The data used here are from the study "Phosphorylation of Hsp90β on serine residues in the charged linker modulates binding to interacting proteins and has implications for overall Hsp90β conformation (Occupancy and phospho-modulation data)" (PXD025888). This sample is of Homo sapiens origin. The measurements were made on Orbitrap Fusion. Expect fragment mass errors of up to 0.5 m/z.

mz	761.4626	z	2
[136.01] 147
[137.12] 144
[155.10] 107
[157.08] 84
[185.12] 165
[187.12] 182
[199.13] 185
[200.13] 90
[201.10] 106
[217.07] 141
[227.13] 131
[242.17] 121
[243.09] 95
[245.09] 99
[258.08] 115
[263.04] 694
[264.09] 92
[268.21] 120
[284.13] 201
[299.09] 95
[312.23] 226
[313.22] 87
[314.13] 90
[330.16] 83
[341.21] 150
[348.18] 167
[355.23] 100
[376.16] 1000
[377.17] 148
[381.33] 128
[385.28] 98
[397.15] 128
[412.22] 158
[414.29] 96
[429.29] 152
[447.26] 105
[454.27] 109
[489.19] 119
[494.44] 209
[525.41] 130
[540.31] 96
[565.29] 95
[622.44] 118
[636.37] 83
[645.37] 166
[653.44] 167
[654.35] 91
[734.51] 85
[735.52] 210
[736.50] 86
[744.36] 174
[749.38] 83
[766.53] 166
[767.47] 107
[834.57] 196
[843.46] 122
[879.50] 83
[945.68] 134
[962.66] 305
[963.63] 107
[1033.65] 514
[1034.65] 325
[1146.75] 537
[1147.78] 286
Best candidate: M(+15.99)DILAQVLQILLK(+8.01)
Assignment confidence: 99%
Other contenders: none
Mods: oxidation on M1 and a heavy SILAC label on K13
Formula: C63[13C]6H124N14[15N]2O19S
Monoisotopic mass: 1520.9091 Da
Precursor mass error: +1.0 ppm
Matched intensity: 50%
Protein match: Cullin-1 (CUL1, Q13616)
Protein's organism: Homo sapiens
Neutral mass: 1520.911 Da
Residues the ladder does not order: M1-D2
Labelled peaks: [(376.16, "b3"), (263.04, "b2"), (1146.75, "y10"), (1033.65, "y9"), (1034.65, "y9 isotope"), (962.66, "y8"), (1147.78, "y10 isotope"), (735.52, "y6"), (494.44, "y4"), (834.57, "y7"), (348.18, "a3"), (377.17, "b3 isotope"), (381.33, "y3"), (268.21, "y2"), (489.19, "b4"), (622.44, "y5"), (155.10, "y1"), (963.63, "y8 isotope"), (245.09, "b2-H2O"), (736.50, "y6 isotope")]